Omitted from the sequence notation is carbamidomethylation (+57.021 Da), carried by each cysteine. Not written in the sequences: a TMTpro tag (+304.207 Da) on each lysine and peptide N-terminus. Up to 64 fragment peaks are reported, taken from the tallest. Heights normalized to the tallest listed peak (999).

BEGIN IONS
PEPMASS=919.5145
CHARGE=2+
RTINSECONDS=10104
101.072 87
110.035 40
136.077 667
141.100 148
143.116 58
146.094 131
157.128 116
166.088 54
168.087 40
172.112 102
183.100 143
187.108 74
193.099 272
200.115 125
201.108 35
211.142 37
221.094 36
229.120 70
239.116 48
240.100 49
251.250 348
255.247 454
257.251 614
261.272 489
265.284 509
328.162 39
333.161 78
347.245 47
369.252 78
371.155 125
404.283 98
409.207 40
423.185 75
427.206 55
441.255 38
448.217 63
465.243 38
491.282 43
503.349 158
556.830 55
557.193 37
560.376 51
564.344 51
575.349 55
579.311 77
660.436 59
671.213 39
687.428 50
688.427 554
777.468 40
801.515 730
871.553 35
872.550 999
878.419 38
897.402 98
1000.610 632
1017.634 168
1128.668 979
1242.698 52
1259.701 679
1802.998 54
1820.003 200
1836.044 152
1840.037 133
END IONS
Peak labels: 409.207 -> y3 +YNL | 579.311 -> y5 +IG | 404.283 -> b1 +V | 503.349 -> b2 +V | 560.376 -> b3 +G | 688.427 -> b4 +Q | 801.515 -> b5 +L | 872.550 -> b6 +A | 1000.610 -> b7 +Q | 1128.668 -> b8 +Q | 1259.701 -> b9 +M | 229.120 -> y2-NH3 | 448.217 -> y4-H2O | 660.436 -> a4 | 328.162 -> AQQ internal | 101.072 -> immonium Q | 136.077 -> immonium Y
Putative IDs: {"VVGQLAQQMIGYNL": "99%"}
Precursor neutral mass: 1837.014 Da
Termini: one end was not made by the enzyme

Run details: Derived from Cricetulus griseus. Proteolytic enzyme: trypsin. Instrument of acquisition: timsTOF Pro.